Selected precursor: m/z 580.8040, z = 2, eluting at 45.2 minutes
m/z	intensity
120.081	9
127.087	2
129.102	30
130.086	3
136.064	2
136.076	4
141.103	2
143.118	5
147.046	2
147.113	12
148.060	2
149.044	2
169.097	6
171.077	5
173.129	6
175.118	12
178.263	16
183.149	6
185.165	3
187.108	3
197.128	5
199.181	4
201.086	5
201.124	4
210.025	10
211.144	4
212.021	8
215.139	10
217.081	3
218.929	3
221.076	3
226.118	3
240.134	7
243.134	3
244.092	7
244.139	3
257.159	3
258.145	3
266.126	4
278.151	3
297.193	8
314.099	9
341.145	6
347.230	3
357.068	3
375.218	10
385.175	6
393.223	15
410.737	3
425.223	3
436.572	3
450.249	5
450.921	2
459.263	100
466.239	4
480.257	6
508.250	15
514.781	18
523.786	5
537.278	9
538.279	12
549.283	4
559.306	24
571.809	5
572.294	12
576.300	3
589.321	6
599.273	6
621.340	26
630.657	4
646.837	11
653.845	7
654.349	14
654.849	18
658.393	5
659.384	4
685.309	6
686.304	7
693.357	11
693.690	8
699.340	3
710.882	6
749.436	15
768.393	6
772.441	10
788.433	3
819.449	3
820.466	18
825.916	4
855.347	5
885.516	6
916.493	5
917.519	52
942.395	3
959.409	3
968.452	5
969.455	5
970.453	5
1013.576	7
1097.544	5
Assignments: y8 2+ = 459.263, y8 = 917.519, y5 = 621.340, y7 = 820.466, y9-H2O 2+ = 514.781, y4 = 508.250, y3 = 393.223, y6 = 749.436, p-NH3 2+ = 572.294, y1 = 175.118, y6 2+ = 375.218, immonium F = 120.081, internal-PAK = 297.193, b2 = 244.092, internal-PA = 169.097, b7 = 768.393, b3 = 341.145, y9 2+ = 523.786, b9-NH3 isotope = 970.453, b9-NH3 = 969.455, y7 2+ = 410.737, internal-PA-CO = 141.103
Proposed peptides:
1. (carb)-AEPAKIDAFR - 85%
2. another sequence or form - 15%
PTMs: carbamylation on the N-terminus | Monoisotopic mass: 1159.5986 Da | Mass error: -4.4 ppm | Explained intensity: 43% | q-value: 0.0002 | Observed mass: 1159.593 Da | Order not shown by the fragments: A8-F9

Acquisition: The origin of the sample is Mus musculus. Sample conditions: material: kidney; time: adult; extract: 80S ribosome (monosome) proteins. Proteins were digested with trypsin. Peptides were fragmented with HCD and the spectra were recorded on Orbitrap Fusion Lumos.